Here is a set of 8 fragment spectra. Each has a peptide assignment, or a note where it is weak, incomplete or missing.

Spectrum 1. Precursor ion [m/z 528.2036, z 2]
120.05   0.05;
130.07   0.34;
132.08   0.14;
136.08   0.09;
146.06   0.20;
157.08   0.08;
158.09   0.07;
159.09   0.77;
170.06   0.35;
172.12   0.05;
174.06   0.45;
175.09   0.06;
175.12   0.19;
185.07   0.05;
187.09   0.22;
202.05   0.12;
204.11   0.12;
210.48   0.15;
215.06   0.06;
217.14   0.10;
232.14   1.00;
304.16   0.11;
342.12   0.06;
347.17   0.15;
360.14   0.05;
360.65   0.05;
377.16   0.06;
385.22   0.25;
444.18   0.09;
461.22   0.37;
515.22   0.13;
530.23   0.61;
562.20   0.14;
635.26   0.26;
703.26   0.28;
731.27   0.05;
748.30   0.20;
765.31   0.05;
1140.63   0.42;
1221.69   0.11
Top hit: unknown

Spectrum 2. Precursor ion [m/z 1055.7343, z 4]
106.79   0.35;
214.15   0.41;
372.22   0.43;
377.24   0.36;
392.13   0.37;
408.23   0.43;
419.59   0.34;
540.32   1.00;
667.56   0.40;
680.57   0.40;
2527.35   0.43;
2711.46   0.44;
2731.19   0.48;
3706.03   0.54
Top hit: GIPDDEWFISPGKEGQAVEFFPHFDDQHTSNHFNFK, probability 0.60
Fragment matches: 408.23 is y3

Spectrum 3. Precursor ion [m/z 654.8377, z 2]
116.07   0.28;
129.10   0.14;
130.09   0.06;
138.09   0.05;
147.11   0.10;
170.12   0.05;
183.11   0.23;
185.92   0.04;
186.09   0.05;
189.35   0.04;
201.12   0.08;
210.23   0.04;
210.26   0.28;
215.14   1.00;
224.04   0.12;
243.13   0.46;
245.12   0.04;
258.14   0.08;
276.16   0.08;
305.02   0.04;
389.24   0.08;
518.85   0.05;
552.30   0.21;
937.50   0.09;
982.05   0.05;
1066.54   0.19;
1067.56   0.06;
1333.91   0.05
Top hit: unassigned

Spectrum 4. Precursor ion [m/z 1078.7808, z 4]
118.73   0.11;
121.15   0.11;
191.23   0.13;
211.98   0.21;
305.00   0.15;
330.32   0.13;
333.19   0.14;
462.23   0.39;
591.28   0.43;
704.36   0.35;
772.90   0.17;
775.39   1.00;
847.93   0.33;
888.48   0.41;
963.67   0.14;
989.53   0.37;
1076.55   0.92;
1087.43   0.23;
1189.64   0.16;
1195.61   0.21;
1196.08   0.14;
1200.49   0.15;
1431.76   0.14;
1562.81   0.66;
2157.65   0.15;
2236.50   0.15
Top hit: TTDVTGIIHLPEGVEMVMPGDNTEMNVELISTIAIEEGTR, probability 0.90
From protein: Elongation factor Tu (tuf, P33166)
Fragment matches: 333.19 is y3, 462.23 is y4, 591.28 is y5, 704.36 is y6, 772.90 is b15-H2O^2, 775.39 is y7, 888.48 is y8, 989.53 is y9, 1076.55 is y10, 1189.64 is y11, 1196.08 is b23-NH3^2, 1431.76 is y13, 1562.81 is b15

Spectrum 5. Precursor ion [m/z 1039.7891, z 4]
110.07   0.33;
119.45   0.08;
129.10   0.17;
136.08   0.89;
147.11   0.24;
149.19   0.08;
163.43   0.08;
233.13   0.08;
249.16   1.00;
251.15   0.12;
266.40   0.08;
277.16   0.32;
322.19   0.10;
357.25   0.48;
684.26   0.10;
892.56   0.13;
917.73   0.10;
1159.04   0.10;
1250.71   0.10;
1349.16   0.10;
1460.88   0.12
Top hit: YINGEEPYPNKNEVENTGVAHIVQPLTEQTLAHLPLK, probability 0.60
Fragment matches: 110.07 is imm(H), 129.10 is y1-H2O, 136.08 is imm(Y), 147.11 is y1, 249.16 is a2, 251.15 is int(HI), 277.16 is b2, 322.19 is int(AHI), 357.25 is y3, 892.56 is y8, 1250.71 is y11

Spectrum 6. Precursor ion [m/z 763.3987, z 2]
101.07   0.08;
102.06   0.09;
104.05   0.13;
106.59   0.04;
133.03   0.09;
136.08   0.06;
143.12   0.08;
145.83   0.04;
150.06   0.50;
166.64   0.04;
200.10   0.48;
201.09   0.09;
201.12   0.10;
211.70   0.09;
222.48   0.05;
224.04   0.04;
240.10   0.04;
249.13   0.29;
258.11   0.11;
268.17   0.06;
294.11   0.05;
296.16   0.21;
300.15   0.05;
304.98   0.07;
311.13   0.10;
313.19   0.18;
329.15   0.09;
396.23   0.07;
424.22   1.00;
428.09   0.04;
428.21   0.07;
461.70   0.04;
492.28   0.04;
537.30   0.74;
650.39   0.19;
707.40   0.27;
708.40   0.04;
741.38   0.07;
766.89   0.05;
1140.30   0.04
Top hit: unassigned

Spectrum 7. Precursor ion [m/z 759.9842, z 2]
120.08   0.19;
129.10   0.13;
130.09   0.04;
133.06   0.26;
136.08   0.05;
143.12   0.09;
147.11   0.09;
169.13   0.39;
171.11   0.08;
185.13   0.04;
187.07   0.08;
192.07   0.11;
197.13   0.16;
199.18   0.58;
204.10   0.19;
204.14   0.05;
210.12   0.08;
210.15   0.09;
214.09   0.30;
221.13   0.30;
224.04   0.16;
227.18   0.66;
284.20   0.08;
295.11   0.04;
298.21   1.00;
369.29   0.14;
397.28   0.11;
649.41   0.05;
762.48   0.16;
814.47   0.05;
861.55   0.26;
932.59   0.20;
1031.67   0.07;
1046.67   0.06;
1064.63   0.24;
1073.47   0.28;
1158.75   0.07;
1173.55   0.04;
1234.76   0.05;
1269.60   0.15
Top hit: no reliable match

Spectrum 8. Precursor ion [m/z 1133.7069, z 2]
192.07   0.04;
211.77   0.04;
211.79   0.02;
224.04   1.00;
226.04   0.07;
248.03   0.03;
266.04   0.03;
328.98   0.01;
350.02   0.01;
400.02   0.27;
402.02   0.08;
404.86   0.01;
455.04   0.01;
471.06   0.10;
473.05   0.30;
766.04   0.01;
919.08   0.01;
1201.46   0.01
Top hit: no peptide assigned

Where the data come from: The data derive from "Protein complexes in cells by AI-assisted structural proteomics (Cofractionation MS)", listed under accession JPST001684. Sample organism: Bacillus subtilis subsp. subtilis str. 168. The digest was prepared with trypsin. The instrument in this experiment was Q Exactive.